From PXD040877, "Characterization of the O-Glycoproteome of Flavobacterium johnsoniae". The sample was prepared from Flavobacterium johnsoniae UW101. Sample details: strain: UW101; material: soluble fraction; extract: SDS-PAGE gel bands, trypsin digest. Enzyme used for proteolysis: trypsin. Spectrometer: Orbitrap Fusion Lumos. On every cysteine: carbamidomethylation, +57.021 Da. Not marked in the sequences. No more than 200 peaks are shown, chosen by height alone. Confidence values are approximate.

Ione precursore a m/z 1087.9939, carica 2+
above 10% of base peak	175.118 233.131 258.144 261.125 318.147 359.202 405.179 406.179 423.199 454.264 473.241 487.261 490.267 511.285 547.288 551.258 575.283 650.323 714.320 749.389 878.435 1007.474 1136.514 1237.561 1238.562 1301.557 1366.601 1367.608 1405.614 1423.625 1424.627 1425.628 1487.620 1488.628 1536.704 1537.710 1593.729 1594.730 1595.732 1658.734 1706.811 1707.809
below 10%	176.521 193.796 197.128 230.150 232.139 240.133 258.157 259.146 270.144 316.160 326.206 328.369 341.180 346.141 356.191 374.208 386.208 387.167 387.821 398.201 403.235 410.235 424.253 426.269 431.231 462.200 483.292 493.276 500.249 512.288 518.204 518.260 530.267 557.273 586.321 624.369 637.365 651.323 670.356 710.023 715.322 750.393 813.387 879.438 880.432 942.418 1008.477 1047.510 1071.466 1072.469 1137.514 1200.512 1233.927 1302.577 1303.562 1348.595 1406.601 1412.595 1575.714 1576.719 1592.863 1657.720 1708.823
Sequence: SGIM(ox)LGLGETEEEVYQTM(ox)R (99%)
Modified residues: oxidation on M4 and oxidation on M18
Matched intensity: 81%
Bonds covered: 13 of 18
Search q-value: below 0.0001
From protein: Lipoyl synthase (lipA, A5FNF9)
Residues: 204-222
Organism: Flavobacterium johnsoniae
Order not fixed by the main ion series: S1-I3, G8-E9, T17-M18
Explained peaks: y1 at 175.118, a3 at 230.150, b3-H2O at 240.133, b3 at 258.144, y2-CH4SO at 258.157, b3 M+1 at 259.146, int GIM(ox) at 318.147, b4-CH4SO at 341.180, y3-CH4SO at 359.202, int IM(ox)L at 374.208, b4-H2O at 387.167, b4 at 405.179, b4 M+1 at 406.179, y3 at 423.199, int GIM(ox)L at 431.231, b5-CH4SO at 454.264, y4-CH4SO at 487.261, a5 at 490.267, b5-H2O at 500.249, b6-CH4SO at 511.285, b6-CH4SO M+1 at 512.288, b5 at 518.260, a6 at 547.288, y4 at 551.258, b6-H2O at 557.273, b6 at 575.283, b7-CH4SO at 624.369, y5-CH4SO at 650.323, y5-CH4SO M+1 at 651.323, b7-H2O at 670.356, y5 at 714.320, y5 M+1 at 715.322, y6-CH4SO at 749.389, y6-CH4SO M+1 at 750.393, y6 at 813.387, y7-CH4SO at 878.435, y7-CH4SO M+1 at 879.438, y8-CH4SO at 1007.474, y8-CH4SO M+1 at 1008.477, y8 at 1071.466, y8 M+1 at 1072.469, y9-CH4SO at 1136.514, y9-CH4SO M+1 at 1137.514, y9 at 1200.512, y10-CH4SO at 1237.561, y10-CH4SO M+1 at 1238.562, y10 at 1301.557, y11-CH4SO at 1366.601, y11-CH4SO M+1 at 1367.608, y11-H2O at 1412.595, y12-CH4SO at 1423.625, y12-CH4SO M+1 at 1424.627, y12-CH4SO M+2 at 1425.628, y12 at 1487.620, y12 M+1 at 1488.628, y13-CH4SO at 1536.704, y13-CH4SO M+1 at 1537.710, y14-CH4SO at 1593.729, y14-CH4SO M+1 at 1594.730, y14-CH4SO M+2 at 1595.732, y14 at 1657.720, y14 M+1 at 1658.734, y15-CH4SO at 1706.811, y15-CH4SO M+1 at 1707.809, y15-CH4SO M+2 at 1708.823